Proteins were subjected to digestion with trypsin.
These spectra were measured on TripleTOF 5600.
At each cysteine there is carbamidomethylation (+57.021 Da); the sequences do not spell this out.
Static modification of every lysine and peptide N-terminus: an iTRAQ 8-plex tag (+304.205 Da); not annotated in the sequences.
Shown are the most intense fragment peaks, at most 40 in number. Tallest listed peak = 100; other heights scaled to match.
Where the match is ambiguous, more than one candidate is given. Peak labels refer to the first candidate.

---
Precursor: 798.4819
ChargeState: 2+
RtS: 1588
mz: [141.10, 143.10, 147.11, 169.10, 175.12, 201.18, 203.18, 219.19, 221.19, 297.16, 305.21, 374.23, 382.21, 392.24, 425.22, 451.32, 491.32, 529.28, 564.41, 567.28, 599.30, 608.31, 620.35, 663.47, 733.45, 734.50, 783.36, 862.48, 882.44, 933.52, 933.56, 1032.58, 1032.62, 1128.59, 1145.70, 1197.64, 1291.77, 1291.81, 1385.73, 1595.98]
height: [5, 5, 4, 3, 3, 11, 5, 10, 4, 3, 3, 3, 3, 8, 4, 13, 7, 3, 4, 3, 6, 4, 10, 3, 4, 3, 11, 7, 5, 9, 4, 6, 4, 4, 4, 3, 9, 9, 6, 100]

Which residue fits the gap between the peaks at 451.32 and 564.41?
The gap comes to 113.09. The residue that fits is leucine or isoleucine (L/I), residue mass 113.08.

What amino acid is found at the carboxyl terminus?
Lysine [K].

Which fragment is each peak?
451.32 y1, 564.41 y2, 663.47 y3, 734.50 y4, 491.32 b2, 620.35 b3, 733.45 b4, 862.48 b5, 933.52 b6, 1032.58 b7, 1595.98 parent

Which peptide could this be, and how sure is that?
SVELEAVLK
Assignment confidence: confident

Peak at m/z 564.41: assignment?
The ion observed at m/z 564.41 is y2. It represents the last 2 residues (LK), charge 1+.

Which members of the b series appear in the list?
b2, b3, b4, b5, b6 and b7.